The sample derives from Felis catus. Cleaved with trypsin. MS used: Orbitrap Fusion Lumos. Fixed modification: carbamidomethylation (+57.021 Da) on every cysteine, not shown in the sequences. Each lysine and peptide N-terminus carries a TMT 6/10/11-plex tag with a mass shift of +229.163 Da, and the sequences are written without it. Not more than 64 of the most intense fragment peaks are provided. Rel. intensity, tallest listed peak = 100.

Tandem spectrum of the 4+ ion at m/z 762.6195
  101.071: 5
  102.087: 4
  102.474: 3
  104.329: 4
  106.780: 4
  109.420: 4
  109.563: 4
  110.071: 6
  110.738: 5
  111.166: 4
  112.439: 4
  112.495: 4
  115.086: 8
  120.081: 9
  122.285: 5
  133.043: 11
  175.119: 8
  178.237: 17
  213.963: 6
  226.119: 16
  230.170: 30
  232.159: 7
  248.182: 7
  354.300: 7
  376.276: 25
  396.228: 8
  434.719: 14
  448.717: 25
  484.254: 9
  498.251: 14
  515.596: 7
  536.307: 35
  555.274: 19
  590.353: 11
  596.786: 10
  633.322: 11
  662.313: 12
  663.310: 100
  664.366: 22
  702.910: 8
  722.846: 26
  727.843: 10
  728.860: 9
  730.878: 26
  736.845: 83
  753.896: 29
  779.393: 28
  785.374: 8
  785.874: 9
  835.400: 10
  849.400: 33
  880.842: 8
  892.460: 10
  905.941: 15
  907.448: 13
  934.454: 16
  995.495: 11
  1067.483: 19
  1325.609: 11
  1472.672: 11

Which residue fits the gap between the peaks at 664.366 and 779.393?
The gap amounts to 115.027; the matching residue is aspartate (D) at residue mass 115.027.

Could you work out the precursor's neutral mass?
(m/z − 1.00728) × 4 = 3046.449 Da.

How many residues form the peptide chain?
The peptide is 22 residues long.

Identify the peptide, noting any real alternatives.
QGSCPHVNTDFPQLGLCQDQCK
Estimated confidence: high
Alternative assignments: nothing close

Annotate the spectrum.
663.310 (b10²⁺), 736.845 (b11²⁺), 536.307 (y2), 849.400 (b13²⁺), 230.170 (intact tag), 779.393 (y4), 376.276 (y1), 448.717 (b6²⁺), 664.366 (y3), 555.274 (b8²⁺), 1067.483 (y6), 226.119 (internal-PQ), 934.454 (b15²⁺), 905.941 (b14²⁺), 498.251 (b7²⁺), 907.448 (y5), 662.313 (b4), 1472.672 (b11), 1325.609 (b10), 995.495 (b7), 133.043 (C(cam) immonium), 727.843 (b11-H2O²⁺), 596.786 (b9-H2O²⁺), 120.081 (F immonium), 785.874 (b12²⁺ isotope), 396.228 (internal-PQLG), 785.374 (b12²⁺), 110.071 (H immonium), 101.071 (Q immonium)

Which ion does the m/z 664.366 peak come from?
m/z 664.366 is assigned as y3, that is, the last 3 residues (QCK), charge 1+.

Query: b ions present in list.
b4, b6, b7, b8, b10, b11, b12, b13, b14 and b15.

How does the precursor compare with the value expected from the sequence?
The calculated m/z is 762.6189, so the error is +0.8 ppm.